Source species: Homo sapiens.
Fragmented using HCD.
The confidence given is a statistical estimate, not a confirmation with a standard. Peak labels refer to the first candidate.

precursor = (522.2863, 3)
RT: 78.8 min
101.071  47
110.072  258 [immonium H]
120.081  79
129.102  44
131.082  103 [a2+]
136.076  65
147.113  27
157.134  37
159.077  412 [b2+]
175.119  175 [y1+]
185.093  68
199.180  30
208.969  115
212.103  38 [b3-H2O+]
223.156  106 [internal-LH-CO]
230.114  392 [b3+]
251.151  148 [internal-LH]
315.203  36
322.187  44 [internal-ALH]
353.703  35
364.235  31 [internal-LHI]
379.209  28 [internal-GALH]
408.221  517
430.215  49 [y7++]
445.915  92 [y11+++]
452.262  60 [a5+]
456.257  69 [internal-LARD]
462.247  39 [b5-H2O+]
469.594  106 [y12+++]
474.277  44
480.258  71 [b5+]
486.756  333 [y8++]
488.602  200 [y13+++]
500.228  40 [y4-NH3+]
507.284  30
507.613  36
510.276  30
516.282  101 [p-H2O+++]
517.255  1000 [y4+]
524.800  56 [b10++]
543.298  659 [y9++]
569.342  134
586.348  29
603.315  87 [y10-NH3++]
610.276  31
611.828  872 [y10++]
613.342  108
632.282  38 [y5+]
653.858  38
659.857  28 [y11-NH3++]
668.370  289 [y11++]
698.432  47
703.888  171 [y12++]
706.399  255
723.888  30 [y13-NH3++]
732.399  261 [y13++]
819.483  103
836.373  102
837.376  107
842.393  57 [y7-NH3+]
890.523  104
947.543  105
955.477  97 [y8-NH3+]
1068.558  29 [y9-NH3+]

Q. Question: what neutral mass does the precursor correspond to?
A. 1563.837 Da, the result of (m/z minus 1.00728) times 3.

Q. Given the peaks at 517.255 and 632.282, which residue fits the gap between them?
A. Difference 115.027, in line with aspartate (D) (residue mass 115.027).

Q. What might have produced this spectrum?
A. TGALHILARDPMNR (0.99)